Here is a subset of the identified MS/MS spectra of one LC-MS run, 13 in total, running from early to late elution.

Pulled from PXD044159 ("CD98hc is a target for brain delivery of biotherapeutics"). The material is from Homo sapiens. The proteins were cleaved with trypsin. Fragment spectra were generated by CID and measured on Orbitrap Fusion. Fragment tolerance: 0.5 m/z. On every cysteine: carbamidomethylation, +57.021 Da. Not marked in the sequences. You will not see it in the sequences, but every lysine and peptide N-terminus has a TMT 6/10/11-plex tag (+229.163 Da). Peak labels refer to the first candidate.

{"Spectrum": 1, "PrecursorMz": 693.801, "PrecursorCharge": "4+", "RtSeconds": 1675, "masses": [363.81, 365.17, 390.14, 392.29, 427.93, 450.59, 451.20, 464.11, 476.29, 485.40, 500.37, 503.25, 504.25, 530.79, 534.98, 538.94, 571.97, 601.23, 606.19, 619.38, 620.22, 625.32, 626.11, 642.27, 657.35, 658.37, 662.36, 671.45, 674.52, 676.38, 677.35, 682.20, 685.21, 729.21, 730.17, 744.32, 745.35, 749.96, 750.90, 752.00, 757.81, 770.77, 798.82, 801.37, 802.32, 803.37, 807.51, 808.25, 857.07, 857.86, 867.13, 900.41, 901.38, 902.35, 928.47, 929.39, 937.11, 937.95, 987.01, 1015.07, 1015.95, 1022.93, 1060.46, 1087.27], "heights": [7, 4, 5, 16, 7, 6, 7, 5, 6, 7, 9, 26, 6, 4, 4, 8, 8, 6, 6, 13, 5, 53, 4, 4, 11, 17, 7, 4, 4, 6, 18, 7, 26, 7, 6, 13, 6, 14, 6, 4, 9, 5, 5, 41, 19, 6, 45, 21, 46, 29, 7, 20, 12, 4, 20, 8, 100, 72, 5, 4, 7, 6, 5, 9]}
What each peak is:
y3 +CER 464.11
y4 +H 601.23
y6 +GA 729.21
y12^2+ 749.96
y12^3+ 500.37
y13^2+ +D 807.51
y14^2+ +V 857.07
y15^2+ +C 937.11
y15^3+ 625.32
y19^2+ 1087.27
b1 +C 390.14
b2 +L 503.25
b4 +PG 657.35
b5 +S 744.32
b6 +G 801.37
b7 +V 900.41
b8 +C 1060.46
b2 isotope 504.25
b5 isotope 745.35
b6 isotope 802.32
b7 isotope 901.38
Likeliest peptide: CLPGSGVCVDCQHNTEGAHCER, probability 99%
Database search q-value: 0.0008; Taxon: Homo sapiens; Measured neutral mass: 2771.175 Da

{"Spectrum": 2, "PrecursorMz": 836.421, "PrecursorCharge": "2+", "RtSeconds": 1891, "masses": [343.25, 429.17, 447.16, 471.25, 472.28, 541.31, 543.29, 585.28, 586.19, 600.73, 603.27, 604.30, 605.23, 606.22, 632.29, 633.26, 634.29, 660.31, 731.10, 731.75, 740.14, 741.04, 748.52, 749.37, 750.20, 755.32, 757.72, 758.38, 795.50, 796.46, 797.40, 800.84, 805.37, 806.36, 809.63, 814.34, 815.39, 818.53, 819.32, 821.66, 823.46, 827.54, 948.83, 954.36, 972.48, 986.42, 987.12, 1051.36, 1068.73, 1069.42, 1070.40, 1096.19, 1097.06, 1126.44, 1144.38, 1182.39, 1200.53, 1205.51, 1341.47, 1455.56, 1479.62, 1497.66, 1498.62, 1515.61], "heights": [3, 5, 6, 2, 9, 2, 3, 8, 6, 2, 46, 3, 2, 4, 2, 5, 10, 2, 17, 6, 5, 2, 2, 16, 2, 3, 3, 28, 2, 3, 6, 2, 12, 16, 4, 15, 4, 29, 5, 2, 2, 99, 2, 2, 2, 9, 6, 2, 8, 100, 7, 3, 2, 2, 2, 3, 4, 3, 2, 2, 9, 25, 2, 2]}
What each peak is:
y5 603.27
y10 1200.53
y10^2+ 600.73
b1 +I 343.25
b2 +E 472.28
b4 +TS 660.31
b6 +YM 954.36
b7 +D 1069.42
b8 +G 1126.44
b10 +TN 1341.47
b11 +R 1497.66
b11^2+ 749.37
y5-H2O 585.28
y10-H2O 1182.39
b5-H2O 805.37
b5-NH3 806.36
b11-H2O 1479.62
prec-H2O^2+ 827.54
y5 isotope 604.30
b7 isotope 1070.40
b11 isotope 1498.62
Likeliest peptide: IETSYMDGTNRR, probability 99%
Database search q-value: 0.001; Taxon: Homo sapiens; Measured neutral mass: 1670.827 Da

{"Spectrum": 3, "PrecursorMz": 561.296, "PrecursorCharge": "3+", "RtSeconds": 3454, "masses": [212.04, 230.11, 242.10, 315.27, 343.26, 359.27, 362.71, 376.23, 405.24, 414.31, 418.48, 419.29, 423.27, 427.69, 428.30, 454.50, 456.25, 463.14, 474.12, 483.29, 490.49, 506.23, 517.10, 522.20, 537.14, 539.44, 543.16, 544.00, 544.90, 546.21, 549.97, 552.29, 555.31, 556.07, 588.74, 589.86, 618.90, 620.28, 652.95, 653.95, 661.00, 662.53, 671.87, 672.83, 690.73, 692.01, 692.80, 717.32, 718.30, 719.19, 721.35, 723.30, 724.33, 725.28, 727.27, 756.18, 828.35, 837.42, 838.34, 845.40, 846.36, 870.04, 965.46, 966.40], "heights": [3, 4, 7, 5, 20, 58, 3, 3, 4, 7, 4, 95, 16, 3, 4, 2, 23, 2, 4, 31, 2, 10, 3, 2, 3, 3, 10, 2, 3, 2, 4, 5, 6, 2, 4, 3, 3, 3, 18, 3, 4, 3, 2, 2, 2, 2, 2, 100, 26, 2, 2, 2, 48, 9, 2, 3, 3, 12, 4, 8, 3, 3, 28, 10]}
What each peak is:
y4 506.23
y5 +N 620.28
y6 +P 717.32
y6^2+ 359.27
y7 +Q 845.40
y7^2+ 423.27
b4 724.33
b5 +L 837.42
b5^2+ 419.29
b6 +Q 965.46
b6^2+ 483.29
b8^2+ +PN 588.74
b10^2+ +PA 672.83
b3-H2O 543.16
b3-H2O isotope 544.00
y6 isotope 718.30
b4 isotope 725.28
b5 isotope 838.34
y7 isotope 846.36
b6 isotope 966.40
Likeliest peptide: TTEYLQPNPAYR, probability 90%
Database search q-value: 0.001; Taxon: Homo sapiens; Measured neutral mass: 1680.866 Da

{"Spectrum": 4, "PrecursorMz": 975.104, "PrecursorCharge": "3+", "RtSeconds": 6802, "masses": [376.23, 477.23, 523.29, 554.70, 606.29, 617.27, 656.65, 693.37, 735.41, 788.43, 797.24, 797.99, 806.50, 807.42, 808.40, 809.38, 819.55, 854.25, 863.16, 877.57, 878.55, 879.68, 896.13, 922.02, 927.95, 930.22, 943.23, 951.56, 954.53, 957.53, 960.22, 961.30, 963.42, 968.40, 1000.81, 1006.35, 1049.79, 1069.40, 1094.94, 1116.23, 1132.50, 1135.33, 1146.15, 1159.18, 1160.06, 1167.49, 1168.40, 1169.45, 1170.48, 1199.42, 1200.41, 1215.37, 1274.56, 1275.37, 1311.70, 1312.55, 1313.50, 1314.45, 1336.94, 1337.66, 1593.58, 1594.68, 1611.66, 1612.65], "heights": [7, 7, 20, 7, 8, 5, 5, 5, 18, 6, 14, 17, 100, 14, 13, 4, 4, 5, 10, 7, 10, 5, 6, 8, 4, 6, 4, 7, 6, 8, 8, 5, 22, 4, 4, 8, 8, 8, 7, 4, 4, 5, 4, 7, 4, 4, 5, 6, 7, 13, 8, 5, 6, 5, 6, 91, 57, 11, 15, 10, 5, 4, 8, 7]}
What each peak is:
y1 +K 376.23
y2 +T 477.23
y3 +E 606.29
y4 +S 693.37
y5 +D 808.40
y6 +C 968.40
y7 +T 1069.40
y8 +T 1170.48
y13 1611.66
y13^2+ 806.50
y14^2+ +L 863.16
b3 +CNL 617.27
b7 1199.42
b8 +L 1312.55
b20^2+ 1274.56
y13-H2O^2+ 797.24
y5 isotope 809.38
b7 isotope 1200.41
b8 isotope 1313.50
y13 isotope 1612.65
Likeliest peptide: CNLCDCFLPGTDATTCDSETK, probability 99%
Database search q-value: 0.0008; Taxon: Homo sapiens; Measured neutral mass: 2922.290 Da

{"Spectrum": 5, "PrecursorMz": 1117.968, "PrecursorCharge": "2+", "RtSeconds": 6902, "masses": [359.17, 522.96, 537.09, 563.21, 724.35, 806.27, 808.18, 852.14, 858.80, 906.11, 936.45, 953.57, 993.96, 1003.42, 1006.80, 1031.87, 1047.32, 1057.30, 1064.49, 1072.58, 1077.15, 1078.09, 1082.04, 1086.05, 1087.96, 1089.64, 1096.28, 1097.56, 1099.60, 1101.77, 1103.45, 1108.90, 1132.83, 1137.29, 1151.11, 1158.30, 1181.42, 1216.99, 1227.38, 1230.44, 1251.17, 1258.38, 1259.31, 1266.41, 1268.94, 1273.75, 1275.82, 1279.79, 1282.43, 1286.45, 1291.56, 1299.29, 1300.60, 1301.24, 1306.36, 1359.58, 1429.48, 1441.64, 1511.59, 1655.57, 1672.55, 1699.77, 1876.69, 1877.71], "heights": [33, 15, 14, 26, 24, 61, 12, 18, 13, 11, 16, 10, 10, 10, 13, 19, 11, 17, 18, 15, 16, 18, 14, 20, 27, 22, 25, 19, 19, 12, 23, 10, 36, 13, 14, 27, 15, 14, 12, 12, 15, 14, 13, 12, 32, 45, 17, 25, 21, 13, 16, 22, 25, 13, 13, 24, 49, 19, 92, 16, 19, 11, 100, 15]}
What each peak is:
y3 +PSR 359.17
y6 +SYD 724.35
y9 +CPD 1096.28
y10 +W 1282.43
y11 +F 1429.48
y13 +QD 1672.55
b3 +SMD 563.21
b5 +QD 806.27
b10 1511.59
b13 +SYD 1876.69
y13-NH3 1655.57
y8 or b6-NH3 936.45
prec-H2O^2+ 1108.90
b13 isotope 1877.71
Likeliest peptide: SMDQDFWCPDSYDPSR, probability 90%
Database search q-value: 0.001; Taxon: Homo sapiens; Measured neutral mass: 2233.921 Da

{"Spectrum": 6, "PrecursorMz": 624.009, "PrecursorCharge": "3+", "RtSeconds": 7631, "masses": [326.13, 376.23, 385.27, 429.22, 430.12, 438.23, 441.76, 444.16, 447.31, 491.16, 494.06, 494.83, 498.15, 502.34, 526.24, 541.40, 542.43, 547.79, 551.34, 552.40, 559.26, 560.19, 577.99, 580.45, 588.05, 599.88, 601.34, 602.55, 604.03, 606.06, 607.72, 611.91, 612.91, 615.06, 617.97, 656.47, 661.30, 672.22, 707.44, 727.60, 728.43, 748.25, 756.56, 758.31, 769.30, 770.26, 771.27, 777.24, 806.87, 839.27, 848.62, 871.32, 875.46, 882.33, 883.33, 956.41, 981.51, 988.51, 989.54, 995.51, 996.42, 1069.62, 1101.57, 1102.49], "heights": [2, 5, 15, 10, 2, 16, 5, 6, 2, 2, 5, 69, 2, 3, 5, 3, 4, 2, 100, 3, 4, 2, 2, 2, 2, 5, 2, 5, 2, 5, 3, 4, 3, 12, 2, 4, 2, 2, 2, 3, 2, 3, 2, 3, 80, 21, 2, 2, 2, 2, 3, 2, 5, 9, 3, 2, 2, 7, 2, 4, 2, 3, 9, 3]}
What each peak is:
y4 444.16
y5 +D 559.26
y7 +PL 769.30
y7^2+ 385.27
y8 +L 882.33
y8^2+ 441.76
y9 +L 995.51
y10^2+ +V 547.79
y15^2+ 756.56
b7 875.46
b7^2+ 438.23
b8 +L 988.51
b8^2+ 494.83
b9 +L 1101.57
b9^2+ 551.34
b10^2+ +P 599.88
b11^2+ +L 656.47
b15^2+ 848.62
b6-H2O 758.31
y5 isotope 560.19
y7 isotope 770.26
y8 isotope 883.33
b8 isotope 989.54
y9 isotope 996.42
b9 isotope 1102.49
Likeliest peptide: EAATSSVLLPLDPGDR, probability 99%
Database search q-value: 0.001; Taxon: Homo sapiens; Measured neutral mass: 1869.005 Da

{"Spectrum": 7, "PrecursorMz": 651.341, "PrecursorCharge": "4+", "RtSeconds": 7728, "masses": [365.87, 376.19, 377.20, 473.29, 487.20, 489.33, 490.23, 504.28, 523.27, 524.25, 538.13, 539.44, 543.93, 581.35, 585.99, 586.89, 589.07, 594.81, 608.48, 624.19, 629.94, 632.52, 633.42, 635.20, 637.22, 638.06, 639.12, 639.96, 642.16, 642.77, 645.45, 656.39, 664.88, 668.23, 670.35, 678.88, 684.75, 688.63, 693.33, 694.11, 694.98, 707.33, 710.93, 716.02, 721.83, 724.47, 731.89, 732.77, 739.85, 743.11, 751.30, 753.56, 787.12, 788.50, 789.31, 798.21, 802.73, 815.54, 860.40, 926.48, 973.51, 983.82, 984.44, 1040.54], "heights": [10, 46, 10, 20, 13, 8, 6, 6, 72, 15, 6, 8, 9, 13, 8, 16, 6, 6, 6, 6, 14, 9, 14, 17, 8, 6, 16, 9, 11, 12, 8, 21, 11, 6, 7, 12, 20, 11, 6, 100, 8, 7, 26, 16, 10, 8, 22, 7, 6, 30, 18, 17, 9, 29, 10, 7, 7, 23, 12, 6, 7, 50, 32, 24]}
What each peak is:
y1 +K 376.19
y2 +F 523.27
y8^2+ 594.81
y10^2+ +EI 716.02
y12^2+ +QA 815.54
b5 860.40
b6 +I 973.51
b14^2+ 926.48
b15^2+ +D 983.82
b16^2+ +I 1040.54
y4 or y11^2+ 751.30
y1 isotope 377.20
y2 isotope 524.25
Likeliest peptide: QQMQDIQAEIDAHNDIFK, probability 90%
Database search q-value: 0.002; Taxon: Homo sapiens; Measured neutral mass: 2601.335 Da

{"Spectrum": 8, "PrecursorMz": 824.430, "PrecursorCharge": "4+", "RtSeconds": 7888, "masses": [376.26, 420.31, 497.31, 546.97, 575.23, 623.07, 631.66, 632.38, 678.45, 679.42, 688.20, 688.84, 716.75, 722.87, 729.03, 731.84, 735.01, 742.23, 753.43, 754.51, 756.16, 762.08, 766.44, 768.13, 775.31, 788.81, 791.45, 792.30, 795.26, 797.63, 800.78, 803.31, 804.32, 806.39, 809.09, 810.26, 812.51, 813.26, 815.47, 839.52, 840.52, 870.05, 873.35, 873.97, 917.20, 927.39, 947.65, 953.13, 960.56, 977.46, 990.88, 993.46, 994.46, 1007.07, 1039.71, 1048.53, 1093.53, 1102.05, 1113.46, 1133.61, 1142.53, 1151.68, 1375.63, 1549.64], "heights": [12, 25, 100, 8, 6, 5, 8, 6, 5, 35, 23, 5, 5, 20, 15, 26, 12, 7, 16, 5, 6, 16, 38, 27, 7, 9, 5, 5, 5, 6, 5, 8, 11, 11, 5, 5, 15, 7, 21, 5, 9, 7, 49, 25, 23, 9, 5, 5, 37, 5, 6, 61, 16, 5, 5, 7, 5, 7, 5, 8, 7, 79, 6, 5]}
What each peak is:
y1 +K 376.26
y5 742.23
y6 +P 839.52
y6^2+ 420.31
y8 +PG 993.46
y8^2+ 497.31
y9^2+ +V 546.97
y16^2+ 873.35
y17^2+ +S 917.20
y18^2+ +S 960.56
b3 +EDT 575.23
b11 1375.63
b12^2+ +S 731.84
b13 +S 1549.64
b20^2+ 1102.05
b21^2+ +V 1151.68
b18-H2O^2+ 1007.07
b21-H2O^2+ 1142.53
y8 isotope 994.46
Likeliest peptide: EDTPTSSLDSLSSPSPVTTAVPGPPGPDK, probability 90%
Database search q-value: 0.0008; Taxon: Homo sapiens; Measured neutral mass: 3293.691 Da

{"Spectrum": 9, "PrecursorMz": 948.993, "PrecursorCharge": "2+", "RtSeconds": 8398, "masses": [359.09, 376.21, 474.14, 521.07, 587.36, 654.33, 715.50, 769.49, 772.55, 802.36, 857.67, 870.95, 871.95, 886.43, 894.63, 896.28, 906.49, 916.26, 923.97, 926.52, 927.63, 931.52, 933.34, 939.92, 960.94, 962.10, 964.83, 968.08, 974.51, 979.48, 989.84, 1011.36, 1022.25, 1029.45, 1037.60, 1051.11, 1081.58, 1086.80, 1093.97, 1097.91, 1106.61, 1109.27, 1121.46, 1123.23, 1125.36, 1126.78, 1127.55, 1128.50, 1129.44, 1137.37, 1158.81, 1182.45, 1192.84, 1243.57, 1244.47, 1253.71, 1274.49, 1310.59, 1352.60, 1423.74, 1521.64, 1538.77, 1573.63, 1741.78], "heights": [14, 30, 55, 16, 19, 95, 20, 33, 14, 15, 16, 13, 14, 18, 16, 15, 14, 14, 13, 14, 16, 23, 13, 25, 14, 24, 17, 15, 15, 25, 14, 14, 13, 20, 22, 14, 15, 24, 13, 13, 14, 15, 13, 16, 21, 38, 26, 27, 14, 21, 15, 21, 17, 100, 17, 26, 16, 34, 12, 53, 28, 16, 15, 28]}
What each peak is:
y1 +K 376.21
y3 +FM 654.33
y4 +D 769.49
y6 +LE 1011.36
y8 +GN 1182.45
y9 +A 1253.71
y10 +G 1310.59
y11 +L 1423.74
y12 +D 1538.77
b1 +E 359.09
b2 +D 474.14
b3 +L 587.36
b7 886.43
b9 +LE 1128.50
b10 +D 1243.57
b12 +FM 1521.64
prec-H2O^2+ 939.92
b9 isotope 1129.44
b10 isotope 1244.47
Likeliest peptide: EDLGAGNLEDFMK, probability 99%
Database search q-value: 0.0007; Taxon: Homo sapiens; Measured neutral mass: 1895.971 Da

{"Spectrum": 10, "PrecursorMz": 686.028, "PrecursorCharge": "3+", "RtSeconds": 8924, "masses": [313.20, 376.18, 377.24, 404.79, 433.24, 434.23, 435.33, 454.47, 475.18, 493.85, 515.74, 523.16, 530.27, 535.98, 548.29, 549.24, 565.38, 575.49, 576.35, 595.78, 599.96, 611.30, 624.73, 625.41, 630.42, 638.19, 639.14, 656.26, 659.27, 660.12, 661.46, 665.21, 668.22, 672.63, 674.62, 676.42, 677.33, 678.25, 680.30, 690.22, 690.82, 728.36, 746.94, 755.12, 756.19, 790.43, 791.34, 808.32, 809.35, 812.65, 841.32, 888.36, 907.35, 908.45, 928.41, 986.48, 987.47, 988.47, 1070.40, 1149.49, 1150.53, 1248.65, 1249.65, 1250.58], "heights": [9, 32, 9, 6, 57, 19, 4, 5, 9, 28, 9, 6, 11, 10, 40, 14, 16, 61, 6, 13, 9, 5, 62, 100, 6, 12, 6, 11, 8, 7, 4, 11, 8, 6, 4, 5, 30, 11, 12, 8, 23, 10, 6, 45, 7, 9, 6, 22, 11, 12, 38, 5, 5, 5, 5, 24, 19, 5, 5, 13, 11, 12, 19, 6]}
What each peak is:
y1 +K 376.18
y2 +G 433.24
y3 +D 548.29
y4 +E 677.33
y5 +M 808.32
y5^2+ 404.79
y6 +V 907.35
y7 +Y 1070.40
y7^2+ 535.98
b4 630.42
b8 986.48
b8^2+ 493.85
b9 +Y 1149.49
b9^2+ 575.49
b10 +V 1248.65
b10^2+ 624.73
b11^2+ +M 690.82
b12^2+ +E 755.12
b14^2+ +DG 841.32
y3-H2O 530.27
y5-H2O 790.43
y10-H2O^2+ 676.42
y4-H2O or a5 659.27
b13^2+ or y13-NH3^2+ 812.65
prec-H2O^3+ 680.30
y1 isotope 377.24
y2 isotope 434.23
y3 isotope 549.24
y4 isotope 678.25
y5 isotope 809.35
b8 isotope 987.47
b9 isotope 1150.53
Likeliest peptide: EGDVGSLVYVMEDGK, probability 99%
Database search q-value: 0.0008; Taxon: Homo sapiens; Measured neutral mass: 2055.062 Da

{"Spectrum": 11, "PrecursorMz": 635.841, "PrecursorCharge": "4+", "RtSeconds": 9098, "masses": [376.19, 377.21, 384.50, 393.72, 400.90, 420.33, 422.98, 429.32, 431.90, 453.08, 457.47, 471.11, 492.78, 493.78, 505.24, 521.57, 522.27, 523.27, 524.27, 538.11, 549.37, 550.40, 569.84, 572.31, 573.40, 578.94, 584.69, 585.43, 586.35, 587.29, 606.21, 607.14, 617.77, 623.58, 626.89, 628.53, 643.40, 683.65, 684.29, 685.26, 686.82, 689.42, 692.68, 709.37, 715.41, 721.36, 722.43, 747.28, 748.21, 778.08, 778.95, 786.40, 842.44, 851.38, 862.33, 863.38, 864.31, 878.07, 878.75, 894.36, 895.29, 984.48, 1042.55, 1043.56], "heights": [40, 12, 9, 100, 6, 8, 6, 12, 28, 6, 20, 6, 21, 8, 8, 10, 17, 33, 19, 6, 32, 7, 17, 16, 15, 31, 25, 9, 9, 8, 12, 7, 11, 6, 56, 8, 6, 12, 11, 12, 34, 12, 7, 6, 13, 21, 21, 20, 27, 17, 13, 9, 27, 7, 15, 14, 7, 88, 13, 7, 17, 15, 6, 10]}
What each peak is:
y1 +K 376.19
y2 +E 505.24
y4 +PS 689.42
y5 +P 786.40
y5^2+ 393.72
y6^2+ +A 429.32
y9^2+ +GLE 578.94
y10^2+ +E 643.40
y11^2+ +S 686.82
y12^2+ +A 722.43
b7 984.48
b8^2+ +L 549.37
b10^2+ +AS 628.53
b12^2+ +EG 721.36
b13^2+ +L 778.08
b14^2+ +E 842.44
b15^2+ +A 878.07
y1 isotope 377.21
Likeliest peptide: EGWDPAVLASEGLEAPPSEK, probability 90%
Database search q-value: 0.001; Taxon: Homo sapiens; Measured neutral mass: 2539.335 Da

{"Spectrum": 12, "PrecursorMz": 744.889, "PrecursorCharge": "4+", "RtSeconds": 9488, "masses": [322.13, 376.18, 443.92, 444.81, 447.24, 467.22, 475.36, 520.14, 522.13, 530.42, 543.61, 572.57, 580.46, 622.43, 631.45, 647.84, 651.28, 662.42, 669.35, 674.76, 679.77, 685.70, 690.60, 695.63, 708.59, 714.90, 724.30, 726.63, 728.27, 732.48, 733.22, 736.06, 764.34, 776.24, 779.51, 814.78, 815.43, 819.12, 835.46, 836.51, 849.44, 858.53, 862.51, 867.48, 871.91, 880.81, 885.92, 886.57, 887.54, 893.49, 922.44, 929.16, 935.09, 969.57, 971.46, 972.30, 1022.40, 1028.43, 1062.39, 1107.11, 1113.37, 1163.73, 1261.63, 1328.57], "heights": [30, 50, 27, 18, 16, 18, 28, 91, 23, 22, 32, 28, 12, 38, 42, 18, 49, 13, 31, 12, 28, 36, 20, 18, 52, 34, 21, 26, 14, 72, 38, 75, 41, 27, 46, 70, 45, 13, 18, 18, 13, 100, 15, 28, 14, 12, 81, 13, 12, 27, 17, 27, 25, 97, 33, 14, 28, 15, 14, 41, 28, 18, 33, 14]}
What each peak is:
y2 +FR 322.13
y4 +EA 522.13
y5 +E 651.28
y6 +L 764.34
y7 +A 835.46
y8 +S 922.44
y11 +PEL 1261.63
y11^2+ 631.45
y12^2+ +S 674.76
b11^2+ 679.77
b12^2+ +G 708.59
b14^2+ +AA 779.51
b15^2+ +A 814.78
b16^2+ +S 858.53
b18^2+ +PE 971.46
b19^2+ +L 1028.43
b21^2+ +SA 1107.11
b22^2+ +L 1163.73
b25^2+ +EEA 1328.57
b16-H2O^2+ 849.44
Likeliest peptide: RLSLESEGAGEGAAASPELSALEEAFR, probability 90%
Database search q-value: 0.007; Taxon: Homo sapiens; Measured neutral mass: 2975.527 Da

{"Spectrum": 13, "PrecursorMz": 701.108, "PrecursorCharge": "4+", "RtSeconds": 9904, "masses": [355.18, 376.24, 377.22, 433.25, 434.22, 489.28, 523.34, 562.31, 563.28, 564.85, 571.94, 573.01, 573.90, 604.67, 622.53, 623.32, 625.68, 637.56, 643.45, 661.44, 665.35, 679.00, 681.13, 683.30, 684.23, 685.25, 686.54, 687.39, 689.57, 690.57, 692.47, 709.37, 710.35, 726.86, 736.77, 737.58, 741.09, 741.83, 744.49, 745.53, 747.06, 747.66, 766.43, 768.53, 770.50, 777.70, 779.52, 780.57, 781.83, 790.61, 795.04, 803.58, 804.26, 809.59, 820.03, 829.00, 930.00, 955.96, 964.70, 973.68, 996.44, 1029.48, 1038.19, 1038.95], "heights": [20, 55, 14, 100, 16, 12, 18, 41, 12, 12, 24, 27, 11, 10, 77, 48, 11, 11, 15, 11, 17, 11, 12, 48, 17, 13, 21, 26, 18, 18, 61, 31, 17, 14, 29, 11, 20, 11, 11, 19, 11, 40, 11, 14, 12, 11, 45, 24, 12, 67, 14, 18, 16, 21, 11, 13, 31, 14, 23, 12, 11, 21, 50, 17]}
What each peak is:
y1 +K 376.24
y2 +G 433.25
y3 +E 562.31
y4 +F 709.37
y11^2+ 779.52
y12^2+ +V 829.00
b5 804.26
b10^2+ 687.39
b11^2+ +V 736.77
b14^2+ +EQE 930.00
b15^2+ +S 973.68
b16-H2O^2+ 1038.19
y1 isotope 377.22
y2 isotope 434.22
y3 isotope 563.28
y4 isotope 710.35
Likeliest peptide: ENSPFLNNVEVEQESFFEGK, probability 90%
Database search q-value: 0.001; Taxon: Homo sapiens; Measured neutral mass: 2800.403 Da